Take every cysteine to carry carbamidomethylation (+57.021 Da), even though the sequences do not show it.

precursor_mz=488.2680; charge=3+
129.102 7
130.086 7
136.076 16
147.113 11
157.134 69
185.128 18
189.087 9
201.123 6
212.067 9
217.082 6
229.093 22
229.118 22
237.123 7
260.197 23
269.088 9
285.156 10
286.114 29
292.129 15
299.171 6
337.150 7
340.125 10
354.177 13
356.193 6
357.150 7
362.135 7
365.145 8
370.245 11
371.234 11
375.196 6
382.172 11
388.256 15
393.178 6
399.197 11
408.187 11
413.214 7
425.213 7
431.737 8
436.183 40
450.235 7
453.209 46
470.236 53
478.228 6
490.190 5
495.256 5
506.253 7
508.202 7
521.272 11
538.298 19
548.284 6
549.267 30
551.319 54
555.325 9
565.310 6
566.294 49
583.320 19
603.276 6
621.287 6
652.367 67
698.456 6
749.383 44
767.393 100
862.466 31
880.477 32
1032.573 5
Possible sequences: {"AINNGLLDTYQLK": "very strong"}
Elemental formula: C65H107N17O21 | Calculated mass: 1461.7827 Da | Matched intensity: 76% | From protein: FAD-dependent oxidoreductase domain-containing protein 2 (FOXRED2, Q8IWF2) | Location: 261-273
Labelled peaks:
767.39	y(6)
157.13	a(2)
652.37	y(5)
551.32	y(4)
470.24	b(5)
566.29	b(6)-17
453.21	b(5)-17
749.38	y(6)-18
880.48	y(7)
862.47	y(7)-18
286.11	internal NNG
260.20	y(2)
229.12	internal LD
229.09	internal NN
583.32	b(6)
185.13	b(2)
136.08	Imm-Y
388.26	y(3)
292.13	internal YQ
399.20	internal INNG
147.11	y(1)
370.25	y(3)-18
285.16	internal NGL
555.33	a(6)
189.09	internal DT-28
431.74	y(7)-18^2+
413.21	b(4)
508.20	internal DTYQ
129.10	y(1)-18
130.09	y(1)-17
217.08	internal DT
565.31	b(6)-18
201.12	internal LD-28
393.18	internal TYQ
375.20	y(6)-18^2+
299.17	b(3)
1032.57	y(9)-18

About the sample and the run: Derived from Homo sapiens. Enzyme: trypsin. Fragmented by HCD.